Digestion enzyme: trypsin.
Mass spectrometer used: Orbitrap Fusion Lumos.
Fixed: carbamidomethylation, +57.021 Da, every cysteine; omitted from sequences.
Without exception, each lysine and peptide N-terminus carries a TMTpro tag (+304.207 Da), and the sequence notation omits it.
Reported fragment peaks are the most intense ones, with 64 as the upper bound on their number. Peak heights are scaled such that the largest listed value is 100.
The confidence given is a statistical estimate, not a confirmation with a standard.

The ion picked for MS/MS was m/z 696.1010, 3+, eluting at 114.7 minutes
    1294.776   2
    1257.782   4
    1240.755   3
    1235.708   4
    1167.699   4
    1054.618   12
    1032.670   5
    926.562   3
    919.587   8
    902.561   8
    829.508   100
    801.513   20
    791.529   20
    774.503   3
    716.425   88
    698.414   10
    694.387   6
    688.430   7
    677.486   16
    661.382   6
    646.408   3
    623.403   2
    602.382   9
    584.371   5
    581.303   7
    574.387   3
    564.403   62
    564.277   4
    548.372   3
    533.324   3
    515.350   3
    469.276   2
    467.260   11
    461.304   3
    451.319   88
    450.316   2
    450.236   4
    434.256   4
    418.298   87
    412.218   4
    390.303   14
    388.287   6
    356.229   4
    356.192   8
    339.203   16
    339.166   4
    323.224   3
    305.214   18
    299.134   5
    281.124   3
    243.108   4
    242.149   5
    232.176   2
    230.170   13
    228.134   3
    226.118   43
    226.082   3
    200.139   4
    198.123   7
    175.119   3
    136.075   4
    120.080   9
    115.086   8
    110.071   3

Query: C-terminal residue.
K, that is, lysine.

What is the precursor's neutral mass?
The m/z less the proton mass (1.00728), all multiplied by 3, is 2085.281 Da.

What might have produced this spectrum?
LPSNLPQLQNLIK
Assignment confidence: 0.99

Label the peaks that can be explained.
198.123 internal PQ-CO; 200.139 internal NL-CO; 226.118 internal PQ; 228.134 internal NL; 242.149 internal QL; 243.108 internal QN; 281.124 internal PSN-H2O; 299.134 internal PSN; 305.214 whole tag; 339.203 internal LPQ; 356.192 internal LQN; 390.303 a1; 412.218 internal PSNL; 418.298 b1; 451.319 y1; 467.260 internal PQLQ; 469.276 internal LQNL; 515.350 b2; 564.403 y2; 574.387 a3; 581.303 internal PQLQN; 584.371 b3-H2O; 602.382 b3; 677.486 y3; 688.430 a4; 694.387 internal PQLQNL; 698.414 b4-H2O; 716.425 b4; 774.503 y4-NH3; 791.529 y4; 801.513 a5; 829.508 b5; 902.561 y5-NH3; 919.587 y5; 926.562 b6; 1032.670 y6; 1054.618 b7; 1167.699 b8; 1240.755 y8-NH3; 1257.782 y8

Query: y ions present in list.
y1, y2, y3, y4, y5, y6 and y8.

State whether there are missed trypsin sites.
Missed cleavages: none.